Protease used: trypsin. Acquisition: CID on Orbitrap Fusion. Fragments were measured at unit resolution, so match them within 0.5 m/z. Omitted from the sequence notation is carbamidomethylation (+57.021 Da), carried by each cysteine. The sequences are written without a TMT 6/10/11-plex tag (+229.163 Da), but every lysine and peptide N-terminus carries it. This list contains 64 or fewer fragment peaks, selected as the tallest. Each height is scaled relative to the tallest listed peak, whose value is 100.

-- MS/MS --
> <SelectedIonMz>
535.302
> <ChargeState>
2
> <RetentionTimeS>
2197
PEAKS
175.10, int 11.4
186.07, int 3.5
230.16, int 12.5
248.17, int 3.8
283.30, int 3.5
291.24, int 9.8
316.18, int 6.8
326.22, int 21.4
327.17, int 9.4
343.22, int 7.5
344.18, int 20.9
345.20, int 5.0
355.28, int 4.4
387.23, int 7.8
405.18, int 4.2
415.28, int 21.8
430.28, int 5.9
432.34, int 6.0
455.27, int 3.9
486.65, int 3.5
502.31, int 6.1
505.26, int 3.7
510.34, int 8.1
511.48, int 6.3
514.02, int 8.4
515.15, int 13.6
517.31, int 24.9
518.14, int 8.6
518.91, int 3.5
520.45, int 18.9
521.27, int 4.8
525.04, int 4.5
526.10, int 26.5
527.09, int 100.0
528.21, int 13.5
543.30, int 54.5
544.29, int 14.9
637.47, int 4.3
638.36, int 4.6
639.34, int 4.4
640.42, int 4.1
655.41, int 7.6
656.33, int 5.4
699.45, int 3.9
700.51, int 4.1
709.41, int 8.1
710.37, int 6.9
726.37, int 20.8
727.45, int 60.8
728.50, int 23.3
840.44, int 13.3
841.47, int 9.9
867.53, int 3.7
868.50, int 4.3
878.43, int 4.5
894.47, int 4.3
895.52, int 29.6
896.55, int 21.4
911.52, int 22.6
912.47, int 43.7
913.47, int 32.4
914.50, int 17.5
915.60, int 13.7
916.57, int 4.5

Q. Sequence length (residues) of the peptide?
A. Residues: 8.

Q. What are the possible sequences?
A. NAQPSPAR
How sure: 99%

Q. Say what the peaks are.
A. 727.45 b5, 543.30 b3, 895.52 b7, 728.50 b5 isotope, 415.28 b2, 896.55 b7 isotope, 326.22 y3-NH3, 344.18 b1, 726.37 y7, 544.29 b3 isotope, 175.10 y1, 709.41 b5-H2O, 387.23 a2, 655.41 y6, 343.22 y3, 316.18 a1, 430.28 y4, 638.36 y6-NH3, 878.43 b7-NH3, 867.53 a7

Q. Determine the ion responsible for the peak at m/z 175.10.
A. m/z 175.10 is y1: the last residue (R), charge 1+.

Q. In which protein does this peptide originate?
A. Phorbol-12-myristate-13-acetate-induced protein 1 (PMAIP1, Q13794), residues 9 to 16.

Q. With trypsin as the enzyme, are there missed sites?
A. Zero.